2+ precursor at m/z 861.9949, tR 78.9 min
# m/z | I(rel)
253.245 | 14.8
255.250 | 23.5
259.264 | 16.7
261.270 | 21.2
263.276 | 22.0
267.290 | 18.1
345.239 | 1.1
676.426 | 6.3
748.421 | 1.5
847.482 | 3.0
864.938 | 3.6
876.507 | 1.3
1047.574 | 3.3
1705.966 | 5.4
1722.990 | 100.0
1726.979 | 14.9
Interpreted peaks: 676.426 = y3 +PQK(tmtpro); 876.507 = y5 +AE; 748.421 = b4; 847.482 = b5 +V; 1047.574 = b7 +AE; 1722.990 = p
Top candidate: (tmtpro)-ESNLVAEPQK(tmtpro)
Estimated confidence: fairly high
Alternative assignments: none
Mods: a TMTpro tag on the N-terminus and a TMTpro tag on K10
Molecular formula: C63[13C]14H129N15[15N]4O24
Theoretical neutral mass: 1721.9809 Da
Precursor error: -3.3 ppm
Matched intensity: 45%
Cleavages seen: 3 of 9
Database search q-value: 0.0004
Observed mass: 1721.975 Da
Order not fixed by the main ion series: E1-L4, A6-E7, P8-K10

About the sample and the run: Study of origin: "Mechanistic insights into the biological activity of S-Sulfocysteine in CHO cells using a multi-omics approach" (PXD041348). The sample comes from Cricetulus griseus. The proteins were cleaved with trypsin. For these measurements the instrument was timsTOF Pro.